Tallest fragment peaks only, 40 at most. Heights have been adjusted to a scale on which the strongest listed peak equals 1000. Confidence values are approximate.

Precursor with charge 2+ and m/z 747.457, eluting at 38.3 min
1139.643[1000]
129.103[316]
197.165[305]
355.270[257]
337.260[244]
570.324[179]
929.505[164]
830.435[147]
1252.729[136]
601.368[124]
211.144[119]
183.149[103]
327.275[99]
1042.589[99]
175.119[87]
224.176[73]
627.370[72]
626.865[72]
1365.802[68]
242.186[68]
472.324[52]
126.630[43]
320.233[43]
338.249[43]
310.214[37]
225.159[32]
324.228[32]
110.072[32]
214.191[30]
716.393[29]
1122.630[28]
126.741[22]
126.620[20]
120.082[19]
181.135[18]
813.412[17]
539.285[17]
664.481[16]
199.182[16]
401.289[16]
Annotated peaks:
y1+ +R: 175.119
y3+ +LI: 401.289
y4+ +A: 472.324
y5+ +E: 601.368
y6+ +D: 716.393
y7+ +N: 830.435
y8+ +V: 929.505
y9+ +L: 1042.589
y10+ +P: 1139.643
y10++: 570.324
y11+ +L: 1252.729
y11++: 626.865
y12+ +L: 1365.802
b2+ +KL: 242.186
b3+ +L: 355.270
b6+ +PLV: 664.481
y7-NH3+: 813.412
b2-H2O+: 224.176
b2-NH3+: 225.159
b3-H2O+: 337.260
b6-NH3++: 324.228
a2+: 214.191
a3+: 327.275
internal-LP-CO: 183.149
internal-LP: 211.144
internal-PLV: 310.214
internal-PLVND: 539.285
y11++ isotope: 627.370
Peptide candidates:
#1 KLLPLVNDEALIR (prob. 0.99)
Modified residues: none
Elemental formula: C68H120N18O19
Monoisotopic mass: 1492.8977 Da
Intensity explained: 79%
Backbone bonds with an ion: 11 of 12
Residues the ladder does not order: none

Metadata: The sample was prepared from Sus scrofa domesticus. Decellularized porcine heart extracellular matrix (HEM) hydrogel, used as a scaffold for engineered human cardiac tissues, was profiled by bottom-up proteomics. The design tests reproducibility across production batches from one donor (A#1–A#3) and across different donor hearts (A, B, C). Recorded for this sample: material: decellularized heart extracellular matrix hydrogel. The peptides result from digestion with trypsin. The peptide ions were fragmented by HCD; the mass spectrometer was Q Exactive HF.